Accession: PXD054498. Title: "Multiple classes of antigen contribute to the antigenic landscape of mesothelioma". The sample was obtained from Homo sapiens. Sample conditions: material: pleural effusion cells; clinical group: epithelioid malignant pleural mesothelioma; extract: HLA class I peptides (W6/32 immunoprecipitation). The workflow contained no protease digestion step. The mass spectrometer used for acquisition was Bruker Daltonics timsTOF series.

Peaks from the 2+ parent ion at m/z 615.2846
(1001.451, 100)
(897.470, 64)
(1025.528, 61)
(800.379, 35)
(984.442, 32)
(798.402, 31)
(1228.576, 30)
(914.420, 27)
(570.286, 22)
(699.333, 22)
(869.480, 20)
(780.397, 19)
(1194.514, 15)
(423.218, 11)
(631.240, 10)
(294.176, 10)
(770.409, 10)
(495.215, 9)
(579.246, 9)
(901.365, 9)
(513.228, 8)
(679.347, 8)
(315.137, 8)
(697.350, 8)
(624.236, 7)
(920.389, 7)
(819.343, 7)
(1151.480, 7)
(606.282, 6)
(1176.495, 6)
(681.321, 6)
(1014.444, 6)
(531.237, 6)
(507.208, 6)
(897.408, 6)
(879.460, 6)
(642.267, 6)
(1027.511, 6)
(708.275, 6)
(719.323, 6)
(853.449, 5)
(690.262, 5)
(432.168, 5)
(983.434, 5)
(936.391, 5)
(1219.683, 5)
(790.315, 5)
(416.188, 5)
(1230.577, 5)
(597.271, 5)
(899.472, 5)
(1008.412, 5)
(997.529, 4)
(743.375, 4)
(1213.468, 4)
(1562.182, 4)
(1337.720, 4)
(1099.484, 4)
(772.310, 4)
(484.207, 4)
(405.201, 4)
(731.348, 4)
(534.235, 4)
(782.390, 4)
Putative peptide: EVSNTEFEKF
How sure: firm
Alternatives: nothing close
Formula: C55H80N12O20
Matched intensity: 37%
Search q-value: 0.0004
Protein: Formylglycine-generating enzyme (SUMF1, Q8NBK3)
Location: 130-139
Organism: Homo sapiens
Fragment assignments: {"y2": 294.176, "y3": 423.218, "internal SNTE": 432.168, "internal TEFE": 507.208, "b5-H2O": 513.228, "b5": 531.237, "y4": 570.286, "precursor-H2O++": 606.282, "b6-H2O": 642.267, "y5-H2O": 681.321, "y5": 699.333, "b7-NH3": 790.315, "y6": 800.379, "y7-NH3": 897.408, "y7": 914.420, "b8": 936.391, "y8-H2O": 983.434, "y8": 1001.451}